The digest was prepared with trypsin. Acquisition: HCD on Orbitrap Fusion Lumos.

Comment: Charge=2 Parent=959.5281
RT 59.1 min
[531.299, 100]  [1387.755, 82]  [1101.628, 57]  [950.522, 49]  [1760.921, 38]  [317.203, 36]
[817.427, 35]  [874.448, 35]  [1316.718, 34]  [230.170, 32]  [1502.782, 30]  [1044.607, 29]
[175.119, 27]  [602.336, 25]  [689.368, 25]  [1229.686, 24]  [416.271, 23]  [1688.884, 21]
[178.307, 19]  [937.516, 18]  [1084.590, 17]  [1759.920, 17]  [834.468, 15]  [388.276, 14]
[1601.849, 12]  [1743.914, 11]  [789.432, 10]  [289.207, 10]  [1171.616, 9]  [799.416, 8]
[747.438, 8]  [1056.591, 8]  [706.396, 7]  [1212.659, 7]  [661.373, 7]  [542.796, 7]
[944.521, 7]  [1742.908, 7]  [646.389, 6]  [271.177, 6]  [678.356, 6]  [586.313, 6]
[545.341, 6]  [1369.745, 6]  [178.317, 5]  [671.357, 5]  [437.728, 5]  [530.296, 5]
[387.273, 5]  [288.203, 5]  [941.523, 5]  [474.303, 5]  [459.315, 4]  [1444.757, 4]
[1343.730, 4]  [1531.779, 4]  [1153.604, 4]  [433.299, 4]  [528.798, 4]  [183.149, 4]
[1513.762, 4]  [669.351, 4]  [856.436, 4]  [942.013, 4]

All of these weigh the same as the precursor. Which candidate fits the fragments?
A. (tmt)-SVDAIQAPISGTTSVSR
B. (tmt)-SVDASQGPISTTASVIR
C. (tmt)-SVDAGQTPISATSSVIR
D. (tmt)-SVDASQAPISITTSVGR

Option B, (tmt)-SVDASQGPISTTASVIR. Match counts for b and y ions: 11 for A, 26 for B, 15 for C and 14 for D.

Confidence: near certain
Peaks accounted for:
y1 +R 175.119
y2 +I 288.203
y3 +V 387.273
y4 +S 474.303
y5 +A 545.341
y6 +T 646.389
y7 +T 747.438
y8 +S 834.468
y10 +PI 1044.607
y11 +G 1101.628
y12 +Q 1229.686
y13 +S 1316.718
y14 +A 1387.755
y15 +D 1502.782
y16 +V 1601.849
b1 +(tmt)-S 317.203
b2 +V 416.271
b3 +D 531.299
b4 +A 602.336
b5 +S 689.368
b6 +Q 817.427
b7 +G 874.448
b9 +PI 1084.590
b10 +S 1171.616
b13 +TTA 1444.757
b14 +S 1531.779
y2-NH3 271.177
y12-NH3 1212.659
y14-H2O 1369.745
b5-H2O 671.357
b6-H2O 799.416
b7-H2O 856.436
b10-H2O 1153.604
b14-H2O 1513.762
a1 289.207
a2 388.276
a5 661.373
a6 789.432
a9 1056.591
precursor-H2O 2+ 950.522
tag ion 230.170